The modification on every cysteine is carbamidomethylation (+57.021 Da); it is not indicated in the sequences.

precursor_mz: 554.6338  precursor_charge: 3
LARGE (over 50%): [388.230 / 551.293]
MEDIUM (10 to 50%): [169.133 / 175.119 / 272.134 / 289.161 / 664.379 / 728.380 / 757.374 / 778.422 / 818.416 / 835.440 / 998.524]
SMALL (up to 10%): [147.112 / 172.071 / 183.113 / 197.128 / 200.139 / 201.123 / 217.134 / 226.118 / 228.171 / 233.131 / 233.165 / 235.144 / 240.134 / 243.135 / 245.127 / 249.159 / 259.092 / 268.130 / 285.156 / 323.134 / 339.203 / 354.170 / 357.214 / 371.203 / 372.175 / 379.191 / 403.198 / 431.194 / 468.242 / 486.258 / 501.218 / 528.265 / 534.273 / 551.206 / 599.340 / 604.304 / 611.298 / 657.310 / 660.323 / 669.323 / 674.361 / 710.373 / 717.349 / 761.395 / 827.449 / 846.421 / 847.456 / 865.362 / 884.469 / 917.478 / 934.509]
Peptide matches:
- VKEELEVGNLYVNR, 99%
Calculated mass: 1660.8784 Da; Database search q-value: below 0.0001; Source protein: L-glutamate gamma-semialdehyde dehydrogenase (B9G79_12515, A0A1Z3NA48); Location: 916-929; Order taken from the database: V1-K2
Explained peaks: [(551.293, "y4"), (388.230, "y3"), (835.440, "y7"), (664.379, "y5"), (728.380, "b6"), (818.416, "y7-NH3"), (175.119, "y1"), (289.161, "y2"), (998.524, "b9"), (778.422, "y6"), (272.134, "y2-NH3"), (884.469, "b8"), (827.449, "b7"), (172.071, "GN internal"), (599.340, "b5"), (710.373, "b6-H2O"), (371.203, "y3-NH3"), (285.156, "GNL internal"), (357.214, "b3"), (243.135, "EL internal"), (917.478, "y8-NH3"), (372.175, "EEL internal"), (486.258, "b4"), (259.092, "EE internal"), (934.509, "y8"), (468.242, "b4-H2O"), (761.395, "y6-NH3"), (228.171, "b2"), (501.218, "EELE internal"), (339.203, "b3-H2O")]

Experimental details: Sample details: organism: Bdellovibrio bacteriovorus; material: cells; extract: whole cell extract; method: Q Exactive, HCD, 120 min gradient. Digestion was done with trypsin. Fragmentation mode: HCD.